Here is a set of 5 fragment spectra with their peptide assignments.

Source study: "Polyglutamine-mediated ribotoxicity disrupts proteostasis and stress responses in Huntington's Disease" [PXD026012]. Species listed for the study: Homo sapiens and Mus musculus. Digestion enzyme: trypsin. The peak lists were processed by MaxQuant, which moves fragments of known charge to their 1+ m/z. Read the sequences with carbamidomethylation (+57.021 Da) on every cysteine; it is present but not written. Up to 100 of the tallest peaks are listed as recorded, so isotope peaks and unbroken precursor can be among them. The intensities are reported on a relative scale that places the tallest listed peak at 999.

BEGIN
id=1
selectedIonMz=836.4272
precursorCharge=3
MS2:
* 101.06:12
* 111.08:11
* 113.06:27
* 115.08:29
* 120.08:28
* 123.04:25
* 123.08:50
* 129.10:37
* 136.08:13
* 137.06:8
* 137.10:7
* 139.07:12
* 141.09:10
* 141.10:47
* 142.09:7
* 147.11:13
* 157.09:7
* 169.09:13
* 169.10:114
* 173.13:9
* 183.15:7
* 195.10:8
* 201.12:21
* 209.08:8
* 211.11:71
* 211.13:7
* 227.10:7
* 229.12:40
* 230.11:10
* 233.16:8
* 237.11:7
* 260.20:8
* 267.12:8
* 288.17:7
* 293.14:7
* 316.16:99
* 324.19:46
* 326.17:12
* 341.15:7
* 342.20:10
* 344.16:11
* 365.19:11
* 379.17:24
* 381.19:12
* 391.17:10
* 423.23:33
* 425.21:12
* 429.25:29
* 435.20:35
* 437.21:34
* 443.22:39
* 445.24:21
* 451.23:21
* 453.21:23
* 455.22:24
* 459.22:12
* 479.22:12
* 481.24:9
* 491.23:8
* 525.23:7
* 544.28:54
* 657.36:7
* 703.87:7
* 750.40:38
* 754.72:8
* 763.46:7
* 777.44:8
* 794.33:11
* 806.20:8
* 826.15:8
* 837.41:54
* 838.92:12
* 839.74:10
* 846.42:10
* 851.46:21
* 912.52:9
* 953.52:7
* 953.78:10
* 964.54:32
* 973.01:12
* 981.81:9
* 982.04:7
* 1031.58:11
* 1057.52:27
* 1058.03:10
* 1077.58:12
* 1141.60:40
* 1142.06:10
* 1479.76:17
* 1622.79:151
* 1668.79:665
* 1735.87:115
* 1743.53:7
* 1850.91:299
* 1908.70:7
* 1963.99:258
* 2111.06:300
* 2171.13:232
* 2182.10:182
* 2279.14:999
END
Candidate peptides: {"(ac)-SVPAFIDISEEDQAAELRAYLK": "90%"}
Mods: acetylation on the N-terminus | Molecular formula: C112H175N27O38 | Calculated mass: 2506.2591 Da | Neutral mass: 2506.260 Da
Peak annotations: y20+ (2279.14), y18+ (2111.06), y16+ (1850.91), y17+ (1963.99), y19+ (2182.10), y14+ (1622.79), y15+ (1735.87), internal-PA (169.10), internal-PAF (316.16), b2-H2O+ (211.11), b5+ (544.28), internal-PA-CO (141.10), b2+ (229.12), y1-H2O+ (129.10), internal-PAFI (429.25), imm. F (120.08), a2+ (201.12), imm. Y (136.08), y1+ (147.11), b3+ (326.17), y2+ (260.20), b6+ (657.36), y12++ (703.87)

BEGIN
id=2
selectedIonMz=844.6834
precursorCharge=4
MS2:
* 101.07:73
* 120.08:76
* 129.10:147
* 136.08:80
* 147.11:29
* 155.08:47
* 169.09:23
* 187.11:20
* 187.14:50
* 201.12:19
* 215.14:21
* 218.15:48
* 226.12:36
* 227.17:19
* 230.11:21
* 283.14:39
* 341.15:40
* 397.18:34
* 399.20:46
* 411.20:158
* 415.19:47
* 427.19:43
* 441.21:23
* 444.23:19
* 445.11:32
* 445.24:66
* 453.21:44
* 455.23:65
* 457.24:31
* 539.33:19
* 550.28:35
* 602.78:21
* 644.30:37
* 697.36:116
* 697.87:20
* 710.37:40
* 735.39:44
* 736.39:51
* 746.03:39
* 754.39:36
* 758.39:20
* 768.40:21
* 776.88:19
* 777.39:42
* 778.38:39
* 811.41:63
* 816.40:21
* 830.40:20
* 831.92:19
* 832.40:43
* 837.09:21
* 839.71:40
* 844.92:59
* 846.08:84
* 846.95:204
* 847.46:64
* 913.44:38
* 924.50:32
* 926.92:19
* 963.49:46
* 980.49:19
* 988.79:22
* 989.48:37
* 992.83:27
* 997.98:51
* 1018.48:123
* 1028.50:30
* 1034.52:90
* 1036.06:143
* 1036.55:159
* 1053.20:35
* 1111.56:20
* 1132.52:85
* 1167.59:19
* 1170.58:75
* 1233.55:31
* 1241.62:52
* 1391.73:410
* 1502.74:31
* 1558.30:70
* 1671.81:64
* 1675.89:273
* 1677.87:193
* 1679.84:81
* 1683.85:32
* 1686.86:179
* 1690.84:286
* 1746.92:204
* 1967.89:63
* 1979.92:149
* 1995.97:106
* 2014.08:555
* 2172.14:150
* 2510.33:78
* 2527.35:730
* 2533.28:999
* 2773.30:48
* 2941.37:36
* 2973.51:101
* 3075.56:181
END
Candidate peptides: {"ATQTGDASKCLATGPGIAPTVKTGEEVGFVVDAK": "90%"}
Mods: only the fixed ones | Molecular formula: C145H239N39O51S | Calculated mass: 3374.7028 Da | Source protein: Filamin-B (Flnb, Q80X90) | Protein positions: 1608-1641 | Neutral mass: 3374.704 Da
Peak annotations: y20+ (2014.08), y16+ (1675.89), y17+ (1746.92), y31+ (3075.56), y22+ (2172.14), y1-H2O+ (129.10), y21++ (1036.06), imm. F (120.08), imm. Q (101.07), y2+ (218.15), b2-H2O+ (155.08), y7+ (735.39), b3-H2O+ (283.14), b13-H2O++ (644.30), y1+ (147.11), b5-H2O+ (441.21), b12++ (602.78), internal-ATG (230.11), y2-NH3+ (201.12)

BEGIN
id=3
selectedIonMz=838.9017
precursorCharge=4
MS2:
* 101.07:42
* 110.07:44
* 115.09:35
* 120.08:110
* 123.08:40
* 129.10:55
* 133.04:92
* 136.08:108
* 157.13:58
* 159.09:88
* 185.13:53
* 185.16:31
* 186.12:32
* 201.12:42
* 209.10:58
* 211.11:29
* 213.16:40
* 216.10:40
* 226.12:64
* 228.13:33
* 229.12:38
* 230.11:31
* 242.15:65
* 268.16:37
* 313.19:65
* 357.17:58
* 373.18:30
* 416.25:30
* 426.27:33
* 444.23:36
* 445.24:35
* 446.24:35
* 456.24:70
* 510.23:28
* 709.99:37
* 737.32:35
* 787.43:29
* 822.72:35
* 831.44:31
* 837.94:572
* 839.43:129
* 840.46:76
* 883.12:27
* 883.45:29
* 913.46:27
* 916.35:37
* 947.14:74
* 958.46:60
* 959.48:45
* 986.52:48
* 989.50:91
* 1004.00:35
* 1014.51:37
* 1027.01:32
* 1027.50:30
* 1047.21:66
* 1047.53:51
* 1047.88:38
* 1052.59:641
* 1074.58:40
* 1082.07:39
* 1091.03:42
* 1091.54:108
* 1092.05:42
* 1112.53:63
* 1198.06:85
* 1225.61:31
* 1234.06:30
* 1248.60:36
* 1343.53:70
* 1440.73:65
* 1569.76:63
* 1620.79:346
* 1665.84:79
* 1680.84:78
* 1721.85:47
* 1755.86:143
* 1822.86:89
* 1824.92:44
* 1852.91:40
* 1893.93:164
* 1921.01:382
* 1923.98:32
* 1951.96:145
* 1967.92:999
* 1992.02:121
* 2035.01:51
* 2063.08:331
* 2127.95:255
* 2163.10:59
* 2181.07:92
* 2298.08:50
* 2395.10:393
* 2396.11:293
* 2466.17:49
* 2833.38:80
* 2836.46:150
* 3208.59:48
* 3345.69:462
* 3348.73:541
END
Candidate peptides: {"ALGALVDSCAPGLCPDWESWDPRKPVDNAR": "99%"}
Mods: only the fixed ones | Molecular formula: C145H222N42O46S2 | Calculated mass: 3351.5765 Da | Source protein: Filamin-B (Flnb, Q80X90) | Protein positions: 170-199 | Neutral mass: 3351.578 Da
Peak annotations: y16+ (1967.92), y9+ (1052.59), y20+ (2395.10), y20+ M+1 (2396.11), y17+ (2127.95), y14+ (1755.86), imm. C(cam) (133.04), imm. W (159.09), y20++ (1198.06), b4+ (313.19), b3+ (242.15), y12+ (1440.73), internal-APG (226.12), b12+ (1112.53), y13+ (1569.76), b10+ (958.46), a2+ (157.13), b2+ (185.13), y19+ (2298.08), y21+ (2466.17), internal-PGL (268.16), y17+++ (709.99), y21+++ (822.72), b5+ (426.27), b13+ (1225.61)

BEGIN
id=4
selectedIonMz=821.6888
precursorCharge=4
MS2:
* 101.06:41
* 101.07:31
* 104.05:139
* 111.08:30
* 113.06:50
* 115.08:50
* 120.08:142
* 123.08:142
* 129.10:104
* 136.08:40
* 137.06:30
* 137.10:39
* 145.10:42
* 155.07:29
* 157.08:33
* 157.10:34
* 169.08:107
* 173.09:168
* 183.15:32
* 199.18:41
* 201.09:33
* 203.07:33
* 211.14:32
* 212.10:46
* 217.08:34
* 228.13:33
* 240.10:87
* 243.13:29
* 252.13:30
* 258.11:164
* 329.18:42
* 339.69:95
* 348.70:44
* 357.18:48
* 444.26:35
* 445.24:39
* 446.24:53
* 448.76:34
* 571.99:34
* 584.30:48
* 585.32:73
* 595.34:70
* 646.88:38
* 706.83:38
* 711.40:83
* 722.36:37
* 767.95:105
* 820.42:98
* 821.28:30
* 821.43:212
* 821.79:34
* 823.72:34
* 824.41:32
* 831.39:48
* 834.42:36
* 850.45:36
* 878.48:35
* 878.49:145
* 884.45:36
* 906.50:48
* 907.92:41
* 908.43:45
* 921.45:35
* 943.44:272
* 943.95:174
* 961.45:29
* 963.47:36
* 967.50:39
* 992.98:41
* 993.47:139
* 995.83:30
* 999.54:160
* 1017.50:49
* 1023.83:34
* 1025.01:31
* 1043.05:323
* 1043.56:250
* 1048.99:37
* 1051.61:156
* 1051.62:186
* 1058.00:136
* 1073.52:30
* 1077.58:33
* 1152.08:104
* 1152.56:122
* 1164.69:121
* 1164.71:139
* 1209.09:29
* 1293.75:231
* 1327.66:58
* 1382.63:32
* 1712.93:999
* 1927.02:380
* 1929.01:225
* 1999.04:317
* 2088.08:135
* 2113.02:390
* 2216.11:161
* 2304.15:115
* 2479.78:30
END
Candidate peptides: {"ATPLSPTVTLSMSADVPLVVEYKIADMGHLK": "90%"}
Mods: none | Molecular formula: C147H243N35O45S2 | Calculated mass: 3282.7244 Da | Source protein: Proliferating cell nuclear antigen (Pcna, P17918) | Protein positions: 218-248 | Neutral mass: 3282.726 Da
Peak annotations: y15+ (1712.93), y17+ (1927.02), y19++ (1043.05), b2+ (173.09), y20+ (2216.11), y18++ (999.54), imm. M (104.05), y21++ (1152.08), y1-H2O+ (129.10), y5+ (585.32), internal-PLSPTV (595.34), y16++ (906.50), a2+ (145.10), imm. Y (136.08), b3-H2O+ (252.13)

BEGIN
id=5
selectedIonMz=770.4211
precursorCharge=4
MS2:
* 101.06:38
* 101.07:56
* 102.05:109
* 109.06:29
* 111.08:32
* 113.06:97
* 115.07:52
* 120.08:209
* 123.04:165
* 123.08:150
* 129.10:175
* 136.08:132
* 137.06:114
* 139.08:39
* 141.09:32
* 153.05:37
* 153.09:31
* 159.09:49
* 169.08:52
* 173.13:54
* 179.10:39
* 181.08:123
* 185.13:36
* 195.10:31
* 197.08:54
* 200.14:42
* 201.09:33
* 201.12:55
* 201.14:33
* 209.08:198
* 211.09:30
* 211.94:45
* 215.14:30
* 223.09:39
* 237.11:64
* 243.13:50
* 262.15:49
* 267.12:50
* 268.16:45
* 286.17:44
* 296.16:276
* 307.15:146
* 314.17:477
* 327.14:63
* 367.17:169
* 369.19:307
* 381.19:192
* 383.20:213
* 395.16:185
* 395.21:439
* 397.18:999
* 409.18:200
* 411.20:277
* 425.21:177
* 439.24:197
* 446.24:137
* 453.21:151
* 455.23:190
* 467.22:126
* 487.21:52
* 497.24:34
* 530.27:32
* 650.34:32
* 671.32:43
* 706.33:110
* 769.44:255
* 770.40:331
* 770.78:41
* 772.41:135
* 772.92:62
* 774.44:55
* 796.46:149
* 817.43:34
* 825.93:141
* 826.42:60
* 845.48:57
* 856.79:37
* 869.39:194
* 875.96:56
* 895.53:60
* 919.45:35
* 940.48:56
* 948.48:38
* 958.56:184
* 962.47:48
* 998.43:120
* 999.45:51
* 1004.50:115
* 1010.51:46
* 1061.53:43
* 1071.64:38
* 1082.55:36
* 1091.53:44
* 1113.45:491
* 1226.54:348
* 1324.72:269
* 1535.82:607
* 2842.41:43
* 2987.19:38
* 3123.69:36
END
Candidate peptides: {"AKIIGFGSALLEEVDPNPANFVGAGIIHTK": "90%"}
Mods: none | Molecular formula: C141H224N36O41 | Calculated mass: 3077.6550 Da | Neutral mass: 3077.655 Da
Peak annotations: y15+ (1535.82), y13+ (1324.72), imm. F (120.08), b10+ (958.56), y1-H2O+ (129.10), y8+ (796.46), y16++ (825.93), b15++ (772.41), y19++ (1004.50), imm. E (102.05), y9+ (895.53), b9+ (845.48), b8+ (774.44), b20-NH3++ (1010.51), b2+ (200.14), b11+ (1071.64)